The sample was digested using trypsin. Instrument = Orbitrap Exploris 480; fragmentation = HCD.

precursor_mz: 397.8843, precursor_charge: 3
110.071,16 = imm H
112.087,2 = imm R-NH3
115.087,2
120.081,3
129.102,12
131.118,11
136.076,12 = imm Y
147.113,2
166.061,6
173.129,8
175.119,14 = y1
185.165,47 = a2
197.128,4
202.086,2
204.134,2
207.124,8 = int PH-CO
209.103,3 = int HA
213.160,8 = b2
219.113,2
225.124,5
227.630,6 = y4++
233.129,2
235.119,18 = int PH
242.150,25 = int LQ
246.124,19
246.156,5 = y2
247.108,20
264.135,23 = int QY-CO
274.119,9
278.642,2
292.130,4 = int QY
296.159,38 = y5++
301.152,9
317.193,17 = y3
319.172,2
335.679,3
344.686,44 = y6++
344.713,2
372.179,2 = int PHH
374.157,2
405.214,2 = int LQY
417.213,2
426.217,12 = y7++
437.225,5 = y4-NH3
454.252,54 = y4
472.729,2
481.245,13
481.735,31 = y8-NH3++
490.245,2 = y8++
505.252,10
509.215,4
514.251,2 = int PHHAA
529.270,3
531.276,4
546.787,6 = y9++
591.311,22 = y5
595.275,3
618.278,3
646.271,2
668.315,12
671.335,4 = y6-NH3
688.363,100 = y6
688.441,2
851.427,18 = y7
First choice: VLQYPHHAAR
Probability: 99%
Theoretical neutral mass: 1190.6309 Da; Precursor mass error: +0.2 ppm; Explained intensity: 74%; Backbone bonds with an ion: 9 of 9; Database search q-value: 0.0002; Precursor neutral mass: 1190.631 Da; Order not fixed by the main ion series: none